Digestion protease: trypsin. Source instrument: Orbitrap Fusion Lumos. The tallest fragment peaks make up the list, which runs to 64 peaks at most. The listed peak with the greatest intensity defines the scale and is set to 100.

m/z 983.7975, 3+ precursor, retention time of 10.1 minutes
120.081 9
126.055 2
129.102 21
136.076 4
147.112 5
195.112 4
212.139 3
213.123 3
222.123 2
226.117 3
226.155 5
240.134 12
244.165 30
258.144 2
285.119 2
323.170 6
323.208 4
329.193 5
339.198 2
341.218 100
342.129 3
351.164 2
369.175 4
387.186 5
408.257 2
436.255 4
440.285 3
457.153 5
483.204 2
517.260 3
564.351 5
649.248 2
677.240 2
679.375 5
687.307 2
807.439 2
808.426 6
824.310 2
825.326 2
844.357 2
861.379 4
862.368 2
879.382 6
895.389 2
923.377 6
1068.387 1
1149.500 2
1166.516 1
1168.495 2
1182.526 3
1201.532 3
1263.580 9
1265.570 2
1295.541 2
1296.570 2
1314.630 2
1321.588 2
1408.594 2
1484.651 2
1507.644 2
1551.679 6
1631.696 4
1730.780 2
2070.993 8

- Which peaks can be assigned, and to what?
  341.218 = y(3); 244.165 = y(2); 129.102 = y(1)-18; 240.134 = b(2)-18; 1263.580 = y(11); 120.081 = Imm-F; 2070.993 = y(18); 323.170 = int(PPQ); 879.382 = b(8); 564.351 = int(PPQIK); 457.153 = int(PEDD); 147.112 = y(1); 387.186 = b(3); 226.155 = y(2)-18; 679.375 = int(PPQIKD); 436.255 = int(PPQI); 195.112 = int(PP); 136.076 = Imm-Y; 369.175 = b(3)-18; 861.379 = b(8)-18; 323.208 = y(3)-18; 342.129 = int(DEP); 226.117 = int(PQ); 440.285 = y(4); 258.144 = b(2); 1296.570 = b(23)-17(2+); 1507.644 = y(13); 677.240 = int(PEDDGY); 807.439 = y(7); 1314.630 = b(12); 1149.500 = y(10)-17; 687.307 = b(6)-18

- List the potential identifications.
  EKENGFSSPPQIKDEPEDDGYFVPPK
Certainty: 0.99

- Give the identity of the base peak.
  Peak at m/z 341.218, assigned y(3): the last 3 residues (PPK), charge 1+.

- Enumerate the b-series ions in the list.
  b2, b3, b8 and b12.